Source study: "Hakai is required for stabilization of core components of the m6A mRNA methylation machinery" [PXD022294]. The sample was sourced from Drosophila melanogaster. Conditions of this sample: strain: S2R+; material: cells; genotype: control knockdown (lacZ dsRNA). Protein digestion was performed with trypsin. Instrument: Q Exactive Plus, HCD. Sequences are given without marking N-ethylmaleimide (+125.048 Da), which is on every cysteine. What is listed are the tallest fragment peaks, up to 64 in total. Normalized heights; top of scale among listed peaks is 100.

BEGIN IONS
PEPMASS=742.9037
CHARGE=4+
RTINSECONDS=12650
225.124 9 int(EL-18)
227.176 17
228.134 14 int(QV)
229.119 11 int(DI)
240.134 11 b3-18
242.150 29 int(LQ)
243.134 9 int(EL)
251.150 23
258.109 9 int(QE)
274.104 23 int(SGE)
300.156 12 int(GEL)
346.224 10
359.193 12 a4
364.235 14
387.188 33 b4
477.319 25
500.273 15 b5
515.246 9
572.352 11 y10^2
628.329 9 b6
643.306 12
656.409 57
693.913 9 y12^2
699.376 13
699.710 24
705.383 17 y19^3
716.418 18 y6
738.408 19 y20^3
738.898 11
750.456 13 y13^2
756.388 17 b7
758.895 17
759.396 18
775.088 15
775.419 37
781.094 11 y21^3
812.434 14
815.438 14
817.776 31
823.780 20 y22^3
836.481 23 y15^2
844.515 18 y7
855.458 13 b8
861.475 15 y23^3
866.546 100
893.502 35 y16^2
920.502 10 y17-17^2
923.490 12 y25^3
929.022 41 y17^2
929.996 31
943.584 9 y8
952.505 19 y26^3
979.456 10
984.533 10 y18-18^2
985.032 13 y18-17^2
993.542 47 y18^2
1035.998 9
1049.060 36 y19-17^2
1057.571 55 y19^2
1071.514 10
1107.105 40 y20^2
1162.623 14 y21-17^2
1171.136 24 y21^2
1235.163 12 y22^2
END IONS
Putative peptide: LSGELQQVQEANGDIKDSLVKVEELVK
Match probability: 0.99
Other candidates: -
PTMs: none; Formula: C128H218N34O46; Calculated mass: 2967.5764 Da; Mass error: +3.1 ppm; Matched intensity: 60%; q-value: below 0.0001; Protein match: Restin homolog (CLIP-190, Q9VJE5); Residues: 1299-1325; Organism: Drosophila melanogaster; Neutral mass: 2967.586 Da